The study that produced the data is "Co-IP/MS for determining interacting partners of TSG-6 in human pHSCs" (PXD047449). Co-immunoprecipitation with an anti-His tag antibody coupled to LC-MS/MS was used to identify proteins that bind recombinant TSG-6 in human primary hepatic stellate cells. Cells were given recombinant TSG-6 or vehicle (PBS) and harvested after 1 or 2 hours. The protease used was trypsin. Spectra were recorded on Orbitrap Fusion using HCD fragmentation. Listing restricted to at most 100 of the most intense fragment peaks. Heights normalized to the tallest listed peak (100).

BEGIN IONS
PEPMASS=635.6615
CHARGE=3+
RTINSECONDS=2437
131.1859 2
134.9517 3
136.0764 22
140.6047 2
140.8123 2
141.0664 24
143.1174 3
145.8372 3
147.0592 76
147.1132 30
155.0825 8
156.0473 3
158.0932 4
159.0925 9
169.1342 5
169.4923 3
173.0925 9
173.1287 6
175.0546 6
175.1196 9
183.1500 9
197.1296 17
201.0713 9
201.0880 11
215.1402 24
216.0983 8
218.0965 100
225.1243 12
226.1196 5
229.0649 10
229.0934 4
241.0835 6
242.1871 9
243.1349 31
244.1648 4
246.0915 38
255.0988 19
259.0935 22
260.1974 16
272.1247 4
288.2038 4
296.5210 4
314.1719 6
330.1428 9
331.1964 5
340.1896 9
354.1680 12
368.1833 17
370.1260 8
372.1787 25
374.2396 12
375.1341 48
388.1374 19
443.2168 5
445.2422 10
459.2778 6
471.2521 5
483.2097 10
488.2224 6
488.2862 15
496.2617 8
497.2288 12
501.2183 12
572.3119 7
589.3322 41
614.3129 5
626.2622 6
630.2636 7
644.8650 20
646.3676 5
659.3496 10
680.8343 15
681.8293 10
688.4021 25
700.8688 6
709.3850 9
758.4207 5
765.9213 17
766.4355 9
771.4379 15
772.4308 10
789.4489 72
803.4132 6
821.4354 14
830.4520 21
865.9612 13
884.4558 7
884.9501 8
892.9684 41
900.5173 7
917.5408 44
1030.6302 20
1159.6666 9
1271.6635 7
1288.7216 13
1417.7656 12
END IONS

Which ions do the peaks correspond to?
y1	147.1132
y2	260.1974
y3	374.2396
y4	488.2862
y5	589.3322
y6	688.4021
y7	789.4489
y8	917.5408
y8^2+	459.2778
y9	1030.6302
y10	1159.6666
y11	1288.7216
y11^2+	644.8650
y12	1417.7656
y12^2+	709.3850
y13^2+	765.9213
y14^2+	830.4520
y15^2+	865.9612
b2	246.0915
b3	375.1341
b4	488.2224
y2-H2O	242.1871
y4-NH3	471.2521
y5-NH3	572.3119
y7-H2O	771.4379
y7-NH3	772.4308
y8-NH3	900.5173
y11-NH3	1271.6635
y12-NH3^2+	700.8688
y14-H2O^2+	821.4354
a1	147.0592
a2	218.0965
int(AE-CO)	173.0925
int(AE)	201.0880
int(EL-CO)	215.1402
int(TN)	216.0983
int(EL-H2O)	225.1243
int(NN)	229.0934
int(EE-H2O)	241.0835
int(EL)	243.1349
int(EE)	259.0935
int(AEL)	314.1719
int(TNN)	330.1428
int(ELE-H2O)	354.1680
int(EEE-H2O)	370.1260
int(ELE)	372.1787
int(EEE)	388.1374
int(AELE)	443.2168
int(ELEE)	501.2183

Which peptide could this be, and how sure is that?
C[+71.0371]AELEEELKTVTNNLK
Match confidence: confident, 99%